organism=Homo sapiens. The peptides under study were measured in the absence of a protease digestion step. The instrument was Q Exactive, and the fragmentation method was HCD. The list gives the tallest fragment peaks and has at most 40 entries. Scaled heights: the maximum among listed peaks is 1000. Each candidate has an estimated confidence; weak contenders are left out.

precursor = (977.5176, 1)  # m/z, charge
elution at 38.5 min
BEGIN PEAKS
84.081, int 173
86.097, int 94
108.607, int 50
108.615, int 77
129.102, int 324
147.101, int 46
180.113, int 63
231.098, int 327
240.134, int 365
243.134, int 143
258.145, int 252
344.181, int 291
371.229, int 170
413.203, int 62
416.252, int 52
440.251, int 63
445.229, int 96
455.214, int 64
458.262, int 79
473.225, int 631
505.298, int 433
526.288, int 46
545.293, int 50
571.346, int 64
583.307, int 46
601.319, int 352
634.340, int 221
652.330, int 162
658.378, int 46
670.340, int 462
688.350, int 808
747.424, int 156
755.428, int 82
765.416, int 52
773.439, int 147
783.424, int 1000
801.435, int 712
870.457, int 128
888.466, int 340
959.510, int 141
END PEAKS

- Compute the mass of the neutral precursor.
  976.510 Da, i.e. (m/z − 1.00728) × 1.

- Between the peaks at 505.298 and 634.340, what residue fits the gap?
  Gap: 129.042 | Match: glutamate (E) | Residue mass: 129.043

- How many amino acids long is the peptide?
  Residue count: 9.

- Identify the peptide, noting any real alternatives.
  1) TEIEKSISA (confidence 99%)

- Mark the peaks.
  84.08 imm. K-NH3, 86.10 imm. L/I, 231.10 b2, 240.13 int(EK-H2O), 243.13 int(EI), 258.15 int(EK), 344.18 b3, 371.23 int(IEK), 416.25 int(KSIS), 445.23 a4, 455.21 b4-H2O, 458.26 int(IEKS), 473.23 b4, 505.30 y5, 583.31 b5-H2O, 601.32 b5, 634.34 y6, 670.34 b6-H2O, 688.35 b6, 747.42 y7, 773.44 a7, 783.42 b7-H2O, 801.44 b7, 870.46 b8-H2O, 888.47 b8, 959.51 prec-H2O

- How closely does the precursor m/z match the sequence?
  The mass error is +2.7 ppm, as the calculated m/z is 977.5150.